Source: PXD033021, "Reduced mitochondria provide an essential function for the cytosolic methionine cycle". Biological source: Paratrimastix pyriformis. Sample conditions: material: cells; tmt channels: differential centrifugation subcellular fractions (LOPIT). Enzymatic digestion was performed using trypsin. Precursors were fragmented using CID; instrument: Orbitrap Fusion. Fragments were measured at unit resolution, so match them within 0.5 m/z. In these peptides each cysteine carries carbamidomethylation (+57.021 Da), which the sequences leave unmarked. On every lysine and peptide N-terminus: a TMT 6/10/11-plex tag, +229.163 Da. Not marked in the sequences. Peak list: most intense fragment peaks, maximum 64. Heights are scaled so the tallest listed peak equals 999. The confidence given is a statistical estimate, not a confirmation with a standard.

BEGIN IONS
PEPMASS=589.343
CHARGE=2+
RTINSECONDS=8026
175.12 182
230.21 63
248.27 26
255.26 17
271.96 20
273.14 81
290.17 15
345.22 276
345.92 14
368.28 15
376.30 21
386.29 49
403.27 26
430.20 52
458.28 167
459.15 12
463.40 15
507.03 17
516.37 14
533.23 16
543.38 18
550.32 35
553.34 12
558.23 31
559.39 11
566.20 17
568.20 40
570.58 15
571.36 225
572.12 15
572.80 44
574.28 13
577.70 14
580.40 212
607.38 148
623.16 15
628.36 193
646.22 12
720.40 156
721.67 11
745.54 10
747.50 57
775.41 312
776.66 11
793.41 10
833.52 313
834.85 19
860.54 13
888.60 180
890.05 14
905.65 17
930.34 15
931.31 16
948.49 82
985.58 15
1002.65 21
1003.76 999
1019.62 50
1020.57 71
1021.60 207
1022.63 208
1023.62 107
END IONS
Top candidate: DLLGFLDR, probability 0.99
PTMs: only the fixed ones | Elemental formula: C51[13C]4H89N12[15N]O15 | Monoisotopic mass: 1176.6706 Da | Matched intensity: 72% | Backbone bonds with an ion: 7 of 7 | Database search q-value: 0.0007 | Protein match: F-box domain-containing protein (PAPYR_1809, A0ABQ8UY73) | Position in protein: 155-162 | Order not shown by the fragments: none
What each peak is: y1+ +R (175.12), y3+ +LD (403.27), y4+ +F (550.32), y5+ +G (607.38), y6+ +L (720.40), y7+ +L (833.52), b1+ +D (345.22), b2+ +L (458.28), b3+ +L (571.36), b4+ +G (628.36), b5+ +F (775.41), b6+ +L (888.60), b7+ +D (1003.76), y2-NH3+ (273.14), y3-NH3+ (386.29), a2+ (430.20), a5+ (747.50), p-H2O++ (580.40), b2+ M+1 (459.15)